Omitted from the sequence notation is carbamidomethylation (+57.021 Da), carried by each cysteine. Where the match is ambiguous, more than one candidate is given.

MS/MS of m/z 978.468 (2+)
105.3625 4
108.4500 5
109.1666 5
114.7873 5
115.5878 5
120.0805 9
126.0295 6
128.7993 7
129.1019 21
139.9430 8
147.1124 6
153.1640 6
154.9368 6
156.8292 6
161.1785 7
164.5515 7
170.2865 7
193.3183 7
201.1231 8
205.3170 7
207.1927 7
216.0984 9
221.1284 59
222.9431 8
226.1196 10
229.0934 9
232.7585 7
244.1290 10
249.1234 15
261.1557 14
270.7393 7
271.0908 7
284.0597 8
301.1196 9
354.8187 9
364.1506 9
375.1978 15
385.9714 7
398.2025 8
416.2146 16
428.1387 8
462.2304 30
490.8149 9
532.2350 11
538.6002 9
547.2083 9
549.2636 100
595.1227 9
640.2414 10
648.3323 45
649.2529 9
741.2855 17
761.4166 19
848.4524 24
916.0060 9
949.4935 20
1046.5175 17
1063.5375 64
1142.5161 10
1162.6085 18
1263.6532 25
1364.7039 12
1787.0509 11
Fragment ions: 120.0805 = immonium F, 129.1019 = y1-H2O, 147.1124 = y1, 201.1231 = TV internal, 216.0984 = NT internal, 221.1284 = a2, 229.0934 = NN internal, 244.1290 = y2-NH3, 249.1234 = b2, 261.1557 = y2, 364.1506 = b3, 375.1978 = y3, 416.2146 = NTTV internal, 462.2304 = y4, 532.2350 = y5-NH3, 549.2636 = y5, 648.3323 = y6, 761.4166 = y7, 848.4524 = y8, 949.4935 = y9, 1046.5175 = y10-NH3, 1063.5375 = y10, 1162.6085 = y11, 1263.6532 = y12, 1364.7039 = y13
Best hit: TFDNNTTVNTSIVSSNNK
Posterior probability: 0.99
Not ruled out: none in contention
Elemental formula: C80H130N24O33
Calculated monoisotopic mass: 1954.9232 Da
Matched intensity: 66%
Cleavages seen: 15 of 17
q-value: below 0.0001
Precursor neutral mass: 1954.921 Da
Residues whose order the peaks leave open: T1-F2

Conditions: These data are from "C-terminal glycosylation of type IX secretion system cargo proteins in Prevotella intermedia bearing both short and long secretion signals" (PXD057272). Taxon: Prevotella intermedia ATCC 25611 = DSM 20706. The sample: strain: ATCC 25611; medium: brain-heart infusion and tryptic soy broth with hemin, vitamin K and cysteine; time: 24 h growth. Digestion of the proteins employed trypsin. Recorded on Orbitrap Fusion Lumos.